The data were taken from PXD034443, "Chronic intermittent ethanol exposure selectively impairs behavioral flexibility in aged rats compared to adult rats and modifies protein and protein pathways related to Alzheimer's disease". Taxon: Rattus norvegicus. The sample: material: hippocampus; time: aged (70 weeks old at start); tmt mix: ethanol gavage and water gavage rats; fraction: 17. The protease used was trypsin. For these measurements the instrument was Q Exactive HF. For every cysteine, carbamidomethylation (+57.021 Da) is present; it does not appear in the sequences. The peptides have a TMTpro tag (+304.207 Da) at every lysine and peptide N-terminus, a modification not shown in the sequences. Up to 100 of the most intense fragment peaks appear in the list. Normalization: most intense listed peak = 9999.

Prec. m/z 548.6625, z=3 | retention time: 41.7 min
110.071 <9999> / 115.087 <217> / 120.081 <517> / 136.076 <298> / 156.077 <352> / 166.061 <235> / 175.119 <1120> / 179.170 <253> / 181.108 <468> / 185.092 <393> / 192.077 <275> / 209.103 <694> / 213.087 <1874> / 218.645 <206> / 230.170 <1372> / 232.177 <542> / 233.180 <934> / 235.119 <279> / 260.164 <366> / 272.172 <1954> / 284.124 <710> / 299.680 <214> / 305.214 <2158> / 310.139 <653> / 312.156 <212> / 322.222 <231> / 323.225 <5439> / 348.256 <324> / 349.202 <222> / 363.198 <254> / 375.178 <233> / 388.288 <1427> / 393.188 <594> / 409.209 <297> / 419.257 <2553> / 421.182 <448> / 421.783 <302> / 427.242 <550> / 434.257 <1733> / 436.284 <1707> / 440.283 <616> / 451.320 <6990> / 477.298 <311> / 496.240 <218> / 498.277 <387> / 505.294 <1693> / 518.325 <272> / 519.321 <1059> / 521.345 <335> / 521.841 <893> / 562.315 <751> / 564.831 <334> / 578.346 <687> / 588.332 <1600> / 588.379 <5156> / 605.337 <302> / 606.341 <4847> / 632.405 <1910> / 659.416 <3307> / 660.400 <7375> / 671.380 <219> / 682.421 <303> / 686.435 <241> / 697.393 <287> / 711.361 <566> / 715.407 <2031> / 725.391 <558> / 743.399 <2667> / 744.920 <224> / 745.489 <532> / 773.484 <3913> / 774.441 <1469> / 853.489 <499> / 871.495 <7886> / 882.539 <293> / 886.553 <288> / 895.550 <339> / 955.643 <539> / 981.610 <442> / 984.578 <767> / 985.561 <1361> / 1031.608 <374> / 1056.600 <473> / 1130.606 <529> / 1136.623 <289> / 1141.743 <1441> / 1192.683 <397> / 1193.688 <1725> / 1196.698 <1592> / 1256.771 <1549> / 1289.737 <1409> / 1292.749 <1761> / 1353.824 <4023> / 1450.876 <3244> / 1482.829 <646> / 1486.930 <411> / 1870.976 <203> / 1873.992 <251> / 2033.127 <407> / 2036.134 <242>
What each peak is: H immonium 110.071; y5+ 871.495; b3+ 660.400; y1+ 451.320; y2+ 588.379; b4+ 773.484; y3+ 659.416; b1+ 419.257; whole tag 305.214; a3+ 632.405; int(PD) 213.087; b8-H2O++ 588.332; y4+ 774.441; b6+ 985.561; a2+ 519.321; y6+ 984.578; int(PDA) 284.124; int(AH) 209.103; y5-H2O++ 427.242; a4+ 745.489; y5-H2O+ 853.489; b7+ 1056.600; int(AH-CO) 181.108; int(PDAH) 421.182; int(PD-CO) 185.092
Hits:
1. NQILPDAHK, probability 99%
Modified residues: only the fixed ones
Molecular formula: C61[13C]14H124N16[15N]4O20
Share of listed intensity explained: 50%
Backbone bonds with an ion: 7 of 8
Organism: Rattus norvegicus
Precursor neutral mass: 1642.966 Da
Order taken from the database: Q2-I3